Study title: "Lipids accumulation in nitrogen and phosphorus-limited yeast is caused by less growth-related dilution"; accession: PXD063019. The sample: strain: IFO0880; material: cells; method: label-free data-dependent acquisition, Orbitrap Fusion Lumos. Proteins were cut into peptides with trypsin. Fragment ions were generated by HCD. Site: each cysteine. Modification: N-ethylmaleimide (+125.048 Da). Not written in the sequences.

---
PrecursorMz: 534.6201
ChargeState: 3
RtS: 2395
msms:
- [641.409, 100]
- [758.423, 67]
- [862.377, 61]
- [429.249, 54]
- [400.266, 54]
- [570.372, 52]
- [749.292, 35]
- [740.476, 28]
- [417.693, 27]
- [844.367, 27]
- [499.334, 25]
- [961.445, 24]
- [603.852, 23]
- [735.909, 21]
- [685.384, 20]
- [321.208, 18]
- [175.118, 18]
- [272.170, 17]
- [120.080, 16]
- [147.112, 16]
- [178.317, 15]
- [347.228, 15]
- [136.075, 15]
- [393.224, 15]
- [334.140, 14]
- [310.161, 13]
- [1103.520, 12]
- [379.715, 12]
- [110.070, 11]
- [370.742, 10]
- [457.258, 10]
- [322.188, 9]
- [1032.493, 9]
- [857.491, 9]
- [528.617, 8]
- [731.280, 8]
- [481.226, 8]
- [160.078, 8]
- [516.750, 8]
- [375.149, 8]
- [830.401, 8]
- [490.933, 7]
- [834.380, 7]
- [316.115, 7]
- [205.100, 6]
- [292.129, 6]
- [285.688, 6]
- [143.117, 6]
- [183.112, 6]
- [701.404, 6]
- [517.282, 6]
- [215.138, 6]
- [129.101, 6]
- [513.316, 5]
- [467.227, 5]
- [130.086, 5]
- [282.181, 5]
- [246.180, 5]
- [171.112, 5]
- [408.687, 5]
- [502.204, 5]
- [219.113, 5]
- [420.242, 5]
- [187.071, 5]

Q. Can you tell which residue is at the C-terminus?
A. It is lysine (K).

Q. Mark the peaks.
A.
110.070: imm H
129.101: y1-H2O
130.086: y1-NH3
136.075: imm Y
143.117: int(VA-CO)
147.112: y1
171.112: int(VA)
205.100: a2
215.138: int(TI)
285.688: y5++
321.208: y6++
370.742: y7++
375.149: b6++
400.266: y3
457.258: y12+++
467.227: int(HDTI)
481.226: b8++
499.334: y4
516.750: b9++
528.617: precursor-H2O+++
570.372: y5
603.852: y11++
641.409: y6
685.384: y12++
731.280: b6-H2O
735.909: y13++
740.476: y7
749.292: b6
834.380: a7
844.367: b7-H2O
862.377: b7
961.445: b8
1103.520: b10

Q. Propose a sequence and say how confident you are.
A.
1. MTYHDTIVAAVPRK - 99%